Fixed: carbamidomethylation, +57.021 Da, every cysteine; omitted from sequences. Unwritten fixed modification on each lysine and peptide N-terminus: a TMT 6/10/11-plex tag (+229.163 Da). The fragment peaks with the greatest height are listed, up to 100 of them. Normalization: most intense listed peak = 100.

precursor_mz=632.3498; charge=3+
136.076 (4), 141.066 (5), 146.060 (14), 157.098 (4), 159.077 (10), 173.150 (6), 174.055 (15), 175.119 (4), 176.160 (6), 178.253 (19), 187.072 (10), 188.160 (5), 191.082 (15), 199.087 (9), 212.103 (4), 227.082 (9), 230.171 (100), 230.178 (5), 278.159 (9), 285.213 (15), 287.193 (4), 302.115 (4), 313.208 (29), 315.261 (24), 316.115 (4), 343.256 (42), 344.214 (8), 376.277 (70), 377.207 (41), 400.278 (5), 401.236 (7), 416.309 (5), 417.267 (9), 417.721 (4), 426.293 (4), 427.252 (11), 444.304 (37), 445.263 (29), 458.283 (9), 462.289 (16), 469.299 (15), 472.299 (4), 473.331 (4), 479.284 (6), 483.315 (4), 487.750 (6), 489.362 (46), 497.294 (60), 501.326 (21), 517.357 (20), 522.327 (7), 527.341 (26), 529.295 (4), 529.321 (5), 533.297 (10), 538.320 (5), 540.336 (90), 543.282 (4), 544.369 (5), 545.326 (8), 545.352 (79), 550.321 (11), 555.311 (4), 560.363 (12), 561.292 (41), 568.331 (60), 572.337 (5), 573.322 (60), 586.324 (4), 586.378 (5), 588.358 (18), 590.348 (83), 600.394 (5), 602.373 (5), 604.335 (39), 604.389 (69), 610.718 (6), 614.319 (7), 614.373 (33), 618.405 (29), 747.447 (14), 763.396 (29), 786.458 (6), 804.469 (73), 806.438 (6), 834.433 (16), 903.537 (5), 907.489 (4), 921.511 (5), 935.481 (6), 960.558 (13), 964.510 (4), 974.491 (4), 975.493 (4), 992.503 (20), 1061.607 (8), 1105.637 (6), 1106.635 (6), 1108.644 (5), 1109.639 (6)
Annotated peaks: 230.171 is intact tag, 287.193 is b1, 316.115 is internal GEE, 344.214 is b2, 376.277 is y1, 417.267 is a3, 427.252 is b3-H2O, 445.263 is b3, 489.362 is y2, 545.326 is a4, 555.311 is b4-H2O, 573.322 is b4, 600.394 is y3-H2O, 618.405 is y3, 747.447 is y4, 763.396 is b5, 786.458 is y5-H2O, 804.469 is y5, 806.438 is a6, 834.433 is b6, 903.537 is y6, 907.489 is a7, 935.481 is b7, 960.558 is y7, 964.510 is a8, 974.491 is b8-H2O, 975.493 is b8-H2O M+1, 992.503 is b8, 1061.607 is y8
Assignment: GGTQW[Trp->Kynurenin]ATGVGEELK, 90%
Modifications: oxidation to kynurenine on W5 | Theoretical neutral mass: 1894.0202 Da | Share of listed intensity explained: 33% | Cleavages seen: 13 of 13 | Protein: 4-diphosphocytidyl-2-C-methyl-D-erythritol kinase (ispE, B8FY51) | Taxon: Desulfitobacterium hafniense | Neutral mass: 1894.028 Da | Residues whose order the peaks leave open: none

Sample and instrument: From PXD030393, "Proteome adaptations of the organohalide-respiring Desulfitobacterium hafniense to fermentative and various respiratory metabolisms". This one is from Desulfitobacterium hafniense DCB-2. Cleaved with trypsin. MS/MS on Orbitrap Fusion Lumos, fragmentation by HCD.